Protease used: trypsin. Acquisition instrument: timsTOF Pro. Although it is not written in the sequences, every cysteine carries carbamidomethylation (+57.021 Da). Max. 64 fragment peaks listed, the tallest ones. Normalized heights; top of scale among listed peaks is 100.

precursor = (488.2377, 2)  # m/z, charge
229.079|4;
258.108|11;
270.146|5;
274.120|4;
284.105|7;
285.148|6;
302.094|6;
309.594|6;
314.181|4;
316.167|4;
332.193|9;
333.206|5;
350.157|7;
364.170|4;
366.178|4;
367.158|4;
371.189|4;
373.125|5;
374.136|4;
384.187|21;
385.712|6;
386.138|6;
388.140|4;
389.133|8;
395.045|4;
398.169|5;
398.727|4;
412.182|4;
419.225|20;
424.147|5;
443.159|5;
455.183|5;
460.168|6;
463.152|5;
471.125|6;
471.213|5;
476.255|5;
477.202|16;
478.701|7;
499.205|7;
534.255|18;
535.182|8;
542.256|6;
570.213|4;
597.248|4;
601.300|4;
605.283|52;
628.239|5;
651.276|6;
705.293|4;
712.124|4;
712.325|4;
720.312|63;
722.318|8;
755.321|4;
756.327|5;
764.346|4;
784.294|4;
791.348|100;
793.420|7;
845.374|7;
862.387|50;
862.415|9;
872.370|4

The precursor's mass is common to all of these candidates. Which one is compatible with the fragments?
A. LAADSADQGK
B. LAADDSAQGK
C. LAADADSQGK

LAADADSQGK, listed as C. b and y ions matched in the spectrum: 6 for A, 6 for B and 8 for C.

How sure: 0.99
Annotated peaks: 332.193 y3+, 419.225 y4+, 534.255 y5+, 605.283 y6+, 720.312 y7+, 791.348 y8+, 862.387 y9+, 371.189 b4+, 314.181 y3-H2O+, 845.374 y9-NH3+, 755.321 b8-NH3+, 258.108 int. AAD, 302.094 int. DAD